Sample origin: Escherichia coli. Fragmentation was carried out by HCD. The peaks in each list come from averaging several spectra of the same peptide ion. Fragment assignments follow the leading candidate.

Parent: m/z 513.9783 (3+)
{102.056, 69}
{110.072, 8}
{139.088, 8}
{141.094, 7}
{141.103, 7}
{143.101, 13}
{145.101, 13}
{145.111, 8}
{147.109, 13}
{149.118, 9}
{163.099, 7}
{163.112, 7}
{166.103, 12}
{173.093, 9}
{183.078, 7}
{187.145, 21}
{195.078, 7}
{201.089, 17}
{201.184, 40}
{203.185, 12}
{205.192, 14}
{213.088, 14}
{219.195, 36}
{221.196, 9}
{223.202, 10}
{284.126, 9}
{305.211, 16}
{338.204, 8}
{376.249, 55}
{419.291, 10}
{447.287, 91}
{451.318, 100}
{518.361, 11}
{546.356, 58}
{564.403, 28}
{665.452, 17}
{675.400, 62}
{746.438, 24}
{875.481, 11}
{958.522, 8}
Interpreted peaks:
451.32: y1
447.29: b2
102.06: E immonium
675.40: b4
546.36: b3
376.25: b1
564.40: y2
746.44: b5
665.45: y3
201.09: EA internal
305.21: intact tag
875.48: b6
518.36: a3
419.29: a2
173.09: EA-CO internal
958.52: b7-H2O
183.08: EA-H2O internal
Best hit: [iTRAQ8plex]-AAVEAETLK[iTRAQ8plex]
Estimated probability: 99%
PTMs: an iTRAQ 8-plex tag on the N-terminus and an iTRAQ 8-plex tag on K9; Molecular formula: C54[13C]14H118N16[15N]2O21; Share of listed intensity explained: 67%